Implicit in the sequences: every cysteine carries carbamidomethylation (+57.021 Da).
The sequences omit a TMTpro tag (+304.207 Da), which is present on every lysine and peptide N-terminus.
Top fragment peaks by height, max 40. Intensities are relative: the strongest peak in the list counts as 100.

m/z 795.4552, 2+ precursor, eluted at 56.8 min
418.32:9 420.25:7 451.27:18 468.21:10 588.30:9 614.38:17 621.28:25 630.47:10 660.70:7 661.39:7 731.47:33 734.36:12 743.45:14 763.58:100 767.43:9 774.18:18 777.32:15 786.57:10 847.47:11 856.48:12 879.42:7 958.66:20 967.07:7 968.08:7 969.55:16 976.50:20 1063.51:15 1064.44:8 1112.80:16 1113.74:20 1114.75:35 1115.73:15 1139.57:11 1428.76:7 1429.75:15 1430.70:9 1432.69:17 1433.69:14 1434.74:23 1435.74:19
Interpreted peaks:
451.27 y1
614.38 y2
743.45 y3
856.48 y4
969.55 y5
621.28 b3
734.36 b4
847.47 b5
976.50 b6
1139.57 b7
786.57 precursor-H2O++
Peptide call: SNDILEYK, probability 99%
Modified residues: only the fixed ones
Formula: C59[13C]14H118N12[15N]4O22
Theoretical neutral mass: 1588.8958 Da
Precursor error: +0.0 ppm
Backbone bonds with an ion: 5 of 7
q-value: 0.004
Species: Homo sapiens
Measured neutral mass: 1588.896 Da
Termini: one end was not made by the enzyme

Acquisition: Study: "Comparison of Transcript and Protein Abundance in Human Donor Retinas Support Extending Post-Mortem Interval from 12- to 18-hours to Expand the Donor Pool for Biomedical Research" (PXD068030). Organism: Homo sapiens. Retina punches were lysed in SDS/TEAB by bead beating and sonication, then S-Trap trypsin digested and TMTpro 16-plex labelled. The mixture was split into 20 online high-pH fractions, then run on low-pH 140-min RP LC on an Orbitrap Eclipse with SPS-MS3. Experimental condition: material: retina (macular punch inferior to fovea); mixed in multiplex: post-mortem interval 12 h and 18 h, 7 donors; fraction: high pH fraction 23% acetonitrile. Cleavage enzyme: trypsin. Fragment spectra were generated by CID and measured on Orbitrap Eclipse. Fragment tolerance: 0.5 m/z.